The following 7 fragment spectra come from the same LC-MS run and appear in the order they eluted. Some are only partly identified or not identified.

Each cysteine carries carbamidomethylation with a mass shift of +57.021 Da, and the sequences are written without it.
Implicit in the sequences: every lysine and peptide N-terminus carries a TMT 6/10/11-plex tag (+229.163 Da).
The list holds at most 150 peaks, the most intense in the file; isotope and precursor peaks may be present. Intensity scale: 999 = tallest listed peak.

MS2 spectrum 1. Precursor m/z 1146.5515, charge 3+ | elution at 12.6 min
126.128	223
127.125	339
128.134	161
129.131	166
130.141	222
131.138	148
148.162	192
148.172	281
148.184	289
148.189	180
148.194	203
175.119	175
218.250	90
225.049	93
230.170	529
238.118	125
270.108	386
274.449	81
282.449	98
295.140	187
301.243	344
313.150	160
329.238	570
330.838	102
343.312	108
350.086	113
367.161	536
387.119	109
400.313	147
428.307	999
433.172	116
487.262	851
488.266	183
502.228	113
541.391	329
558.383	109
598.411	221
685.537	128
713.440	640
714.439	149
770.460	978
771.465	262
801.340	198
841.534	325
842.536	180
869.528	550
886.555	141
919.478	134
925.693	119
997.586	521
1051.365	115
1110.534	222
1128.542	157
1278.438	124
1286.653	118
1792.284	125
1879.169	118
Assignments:
175.119: y(1) +R
487.262: y(5)
329.238: b(1) +V
428.307: b(2) +V
541.391: b(3) +L
598.411: b(4) +G
713.440: b(5) +D
770.460: b(6) +G
869.528: b(7) +V
997.586: b(8) +Q
301.243: a(1)
400.313: a(2)
841.534: a(7)
270.108: internal PGD
313.150: internal TPGG
367.161: internal PPGD
433.172: internal PGDY
230.170: cleaved tag
126.128: reporter ion
127.125: reporter ion
128.134: reporter ion
129.131: reporter ion
130.141: reporter ion
131.138: reporter ion
488.266: y(5) 13C
714.439: b(5) 13C
771.465: b(6) 13C
842.536: a(7) 13C
Possible peptides:
* VVLGDGVQLPPGDYSTTPGGTLFS[+79.9663]TT[+79.9663]PGGTR at M+1	15%
* VVLGDGVQLPPGDYSTT[+79.9663]PGGTLFSTT[+79.9663]PGGTR at M+1	10%
* VVLGDGVQLPPGDY[+79.9663]STTPGGTLFSTT[+79.9663]PGGTR at M+1	10%
* VVLGDGVQLPPGDY[+79.9663]STTPGGTLFS[+79.9663]TTPGGTR at M+1	5%
Localization is not certain.

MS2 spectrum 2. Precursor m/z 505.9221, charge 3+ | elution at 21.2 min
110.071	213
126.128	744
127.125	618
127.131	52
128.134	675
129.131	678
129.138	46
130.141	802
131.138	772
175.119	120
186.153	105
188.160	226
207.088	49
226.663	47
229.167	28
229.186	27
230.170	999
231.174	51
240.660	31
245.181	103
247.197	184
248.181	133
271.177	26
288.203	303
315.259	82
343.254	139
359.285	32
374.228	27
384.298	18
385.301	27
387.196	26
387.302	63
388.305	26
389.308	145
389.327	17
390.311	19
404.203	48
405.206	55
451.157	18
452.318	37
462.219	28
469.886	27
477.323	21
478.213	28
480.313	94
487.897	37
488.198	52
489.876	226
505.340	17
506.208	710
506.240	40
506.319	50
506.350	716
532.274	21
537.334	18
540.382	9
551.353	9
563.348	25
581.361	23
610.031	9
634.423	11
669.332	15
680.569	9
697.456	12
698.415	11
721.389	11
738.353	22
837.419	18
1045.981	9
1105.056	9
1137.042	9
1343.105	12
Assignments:
175.119: y(1) +R
288.203: y(2) +I
532.274: y(4) +ED
669.332: y(5) +H
343.254: b(1) +L
480.313: b(2) +H
240.660: b(2)^2
581.361: b(3) +T
271.177: y(2)-NH3
738.353: y(6)-H3PO4
837.419: y(7)-H3PO4
563.348: b(3)-H2O
315.259: a(1)
452.318: a(2)
110.071: H immonium
230.170: cleaved tag
126.128: reporter ion
127.125: reporter ion
127.131: reporter ion
128.134: reporter ion
129.131: reporter ion
129.138: reporter ion
130.141: reporter ion
131.138: reporter ion
231.174: cleaved tag 13C
Possible peptides:
* LHTVS[+79.9663]HEDIR	99%
Formula: C59[13C]4H104N18[15N]O22P | Cleavages seen: 7 of 9 | Protein match: Liprin-alpha-1 (PPFIA1, Q13136) | Peptide ends: one end was not made by the enzyme

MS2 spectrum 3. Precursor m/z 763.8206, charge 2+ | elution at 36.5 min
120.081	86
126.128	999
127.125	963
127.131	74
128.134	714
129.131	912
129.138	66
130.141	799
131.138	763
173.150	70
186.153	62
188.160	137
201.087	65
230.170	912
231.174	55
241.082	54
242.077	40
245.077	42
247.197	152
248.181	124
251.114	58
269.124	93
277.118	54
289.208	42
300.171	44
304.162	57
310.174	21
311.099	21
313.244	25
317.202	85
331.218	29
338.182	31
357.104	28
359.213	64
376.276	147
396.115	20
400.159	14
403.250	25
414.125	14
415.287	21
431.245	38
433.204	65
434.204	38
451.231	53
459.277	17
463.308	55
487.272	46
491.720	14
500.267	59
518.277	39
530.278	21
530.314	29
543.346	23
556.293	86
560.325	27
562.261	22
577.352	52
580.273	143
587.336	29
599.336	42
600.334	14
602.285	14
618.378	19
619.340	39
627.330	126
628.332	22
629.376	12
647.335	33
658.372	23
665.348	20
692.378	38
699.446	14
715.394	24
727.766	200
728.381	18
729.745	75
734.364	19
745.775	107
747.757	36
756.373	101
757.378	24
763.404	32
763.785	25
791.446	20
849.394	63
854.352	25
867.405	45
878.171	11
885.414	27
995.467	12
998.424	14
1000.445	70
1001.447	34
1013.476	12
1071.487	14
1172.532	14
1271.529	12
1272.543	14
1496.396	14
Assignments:
451.231: y(3) +REF
580.273: y(4) +E
317.202: b(1) +S
431.245: b(2) +N
518.277: b(3) +S
665.348: b(4) +F
277.118: y(2)-H2O
562.261: y(4)-H2O
998.424: y(8)-H3PO4
500.267: b(3)-H2O
647.335: b(4)-H2O
734.364: b(5)-H3PO4
849.394: b(6)-H3PO4
289.208: a(1)
403.250: a(2)
120.081: F immonium
230.170: cleaved tag
126.128: reporter ion
127.125: reporter ion
127.131: reporter ion
128.134: reporter ion
129.131: reporter ion
129.138: reporter ion
130.141: reporter ion
131.138: reporter ion
231.174: cleaved tag 13C
Possible peptides:
* SNSFS[+79.9663]DEREF	98%
Formula: C59[13C]4H93N15[15N]O26P | Cleavages seen: 6 of 9 | Protein match: Neuroblast differentiation-associated protein AHNAK (AHNAK, Q09666) | Peptide ends: one end was not made by the enzyme

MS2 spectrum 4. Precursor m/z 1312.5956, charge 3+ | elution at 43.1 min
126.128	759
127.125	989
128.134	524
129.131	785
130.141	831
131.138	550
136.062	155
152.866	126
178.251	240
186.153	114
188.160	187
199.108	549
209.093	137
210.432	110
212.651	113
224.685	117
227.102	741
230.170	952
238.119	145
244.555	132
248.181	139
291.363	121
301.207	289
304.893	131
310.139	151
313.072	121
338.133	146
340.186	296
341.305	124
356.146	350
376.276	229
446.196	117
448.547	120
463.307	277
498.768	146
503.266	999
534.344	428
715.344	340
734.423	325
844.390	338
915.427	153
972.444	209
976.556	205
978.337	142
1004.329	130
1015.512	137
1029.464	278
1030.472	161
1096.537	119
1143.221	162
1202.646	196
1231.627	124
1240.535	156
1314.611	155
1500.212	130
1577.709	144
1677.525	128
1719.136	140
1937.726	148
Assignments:
376.276: y(1) +K
463.307: y(2) +S
534.344: y(3) +A
734.423: y(5) +AE
976.556: y(7) +LE
1202.646: y(9) +PE
301.207: b(1) +A
503.266: b(3) +SD
715.344: b(5) +PD
844.390: b(6) +E
915.427: b(7) +A
972.444: b(8) +G
1029.464: b(9) +G
338.133: internal PEE-H2O
340.186: internal PEL
356.146: internal PEE
230.170: cleaved tag
126.128: reporter ion
127.125: reporter ion
128.134: reporter ion
129.131: reporter ion
130.141: reporter ion
131.138: reporter ion
1030.472: b(9) 13C
Possible peptides:
* ASDPDEAGGPEGSEAVQSGT[+79.9663]PEEPEPELEAEASK at M+1	45%
* ASDPDEAGGPEGS[+79.9663]EAVQSGTPEEPEPELEAEASK at M+1	25%
* ASDPDEAGGPEGSEAVQS[+79.9663]GTPEEPEPELEAEASK at M+1	15%
Localization is not certain.
Protein match: Nucleolar protein 3 (NOL3, O60936)

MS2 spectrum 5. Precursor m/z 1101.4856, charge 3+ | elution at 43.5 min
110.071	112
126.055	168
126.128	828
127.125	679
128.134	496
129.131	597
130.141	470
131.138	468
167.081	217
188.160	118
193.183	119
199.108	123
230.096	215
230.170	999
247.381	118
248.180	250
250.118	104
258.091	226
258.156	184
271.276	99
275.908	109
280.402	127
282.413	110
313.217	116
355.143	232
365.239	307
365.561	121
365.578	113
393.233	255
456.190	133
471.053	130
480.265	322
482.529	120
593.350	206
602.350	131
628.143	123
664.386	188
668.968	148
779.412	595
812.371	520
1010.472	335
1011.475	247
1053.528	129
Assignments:
393.233: b(1) +Y
480.265: b(2) +S
593.350: b(3) +L
664.386: b(4) +A
779.412: b(5) +D
258.156: y(2)-CH4SO
812.371: y(7)-CH4SO
365.239: a(1)
355.143: internal PPC
456.190: internal PPCT
230.170: cleaved tag
126.128: reporter ion
127.125: reporter ion
128.134: reporter ion
129.131: reporter ion
130.141: reporter ion
131.138: reporter ion
Possible peptides:
* YSLADQTSGDQSPLPPCTPT[+79.9663]PPCAEM[+15.9949]R at M+1	20%
* YSLADQTSGDQSPLPPCT[+79.9663]PTPPCAEM[+15.9949]R at M+1	15%
* YSLADQTSGDQS[+79.9663]PLPPCTPTPPCAEM[+15.9949]R at M+1	10%
* YSLADQT[+79.9663]SGDQSPLPPCTPTPPCAEM[+15.9949]R at M+1	5%
Localization is not certain.

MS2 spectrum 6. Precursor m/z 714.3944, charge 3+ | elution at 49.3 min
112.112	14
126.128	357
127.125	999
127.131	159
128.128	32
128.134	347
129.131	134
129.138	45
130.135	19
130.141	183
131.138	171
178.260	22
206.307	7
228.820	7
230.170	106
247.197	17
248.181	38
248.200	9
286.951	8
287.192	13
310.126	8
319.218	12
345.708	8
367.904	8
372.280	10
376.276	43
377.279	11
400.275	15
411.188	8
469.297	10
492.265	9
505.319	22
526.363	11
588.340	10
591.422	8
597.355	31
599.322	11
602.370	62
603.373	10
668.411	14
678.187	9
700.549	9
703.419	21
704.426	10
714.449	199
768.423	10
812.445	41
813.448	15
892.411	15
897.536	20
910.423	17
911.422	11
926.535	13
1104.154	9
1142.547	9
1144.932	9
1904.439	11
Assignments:
376.276: y(1) +K
505.319: y(2) +E
602.370: y(3) +P
703.419: y(4) +T
287.192: b(1) +G
400.275: b(2) +I
910.423: b(6)
469.297: b(3)-H3PO4
597.355: b(4)-H3PO4
812.445: b(6)-H3PO4
892.411: b(6)-H2O
372.280: a(2)
230.170: cleaved tag
126.128: reporter ion
127.125: reporter ion
127.131: reporter ion
128.128: reporter ion
128.134: reporter ion
129.131: reporter ion
129.138: reporter ion
130.135: reporter ion
130.141: reporter ion
131.138: reporter ion
377.279: y(1) 13C
603.373: y(3) 13C
704.426: y(4) 13C
813.448: b(6)-H3PO4 13C
911.422: b(6) 13C
Possible peptides:
* GIS[+79.9663]QTNLITTVTPEK at M+1	95%
Formula: C85[13C]8H161N20[15N]2O32P | Cleavages seen: 7 of 14 | Protein match: Band 4.1-like protein 3 (EPB41L3, Q9Y2J2)

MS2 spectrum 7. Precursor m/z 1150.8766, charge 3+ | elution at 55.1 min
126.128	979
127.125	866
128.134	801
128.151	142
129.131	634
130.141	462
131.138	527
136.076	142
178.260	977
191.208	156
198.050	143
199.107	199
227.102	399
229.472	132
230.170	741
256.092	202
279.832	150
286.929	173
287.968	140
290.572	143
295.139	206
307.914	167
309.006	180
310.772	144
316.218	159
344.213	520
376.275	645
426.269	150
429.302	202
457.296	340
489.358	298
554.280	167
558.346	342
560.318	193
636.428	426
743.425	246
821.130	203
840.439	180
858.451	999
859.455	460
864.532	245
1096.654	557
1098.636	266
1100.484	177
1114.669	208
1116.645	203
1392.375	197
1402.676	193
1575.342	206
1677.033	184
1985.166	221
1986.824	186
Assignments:
376.275: y(1) +K
489.358: y(2) +L
636.428: y(3) +F
864.532: y(5) +VE
344.213: b(1) +N
457.296: b(2) +L
558.346: b(3) +T
743.425: b(5) +AN
858.451: b(6) +D
840.439: b(6)-H2O
316.218: a(1)
429.302: a(2)
136.076: Y immonium
230.170: cleaved tag
126.128: reporter ion
127.125: reporter ion
128.134: reporter ion
129.131: reporter ion
130.141: reporter ion
131.138: reporter ion
859.455: b(6) 13C
Possible peptides:
* NLTANDPS[+79.9663]QEYVASEGEEDPEVEFLK at M+2	60%
* NLTANDPSQEY[+79.9663]VASEGEEDPEVEFLK at M+2	20%
* NLTANDPSQEYVAS[+79.9663]EGEEDPEVEFLK at M+2	10%
Localization is not certain.
Protein match: Corepressor interacting with RBPJ 1 (CIR1, Q86X95)

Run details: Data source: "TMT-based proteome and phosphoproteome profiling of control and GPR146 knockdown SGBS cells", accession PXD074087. In terms of species, the sample is from Homo sapiens. Sample details: strain: SGBS; material: preadipocyte cells; extract: TiO2-enriched phosphopeptides; multiplexed conditions: control and GPR146 knockdown, 3 replicates each. Protease for the digest: trypsin. Instrument: Orbitrap Fusion Lumos, HCD.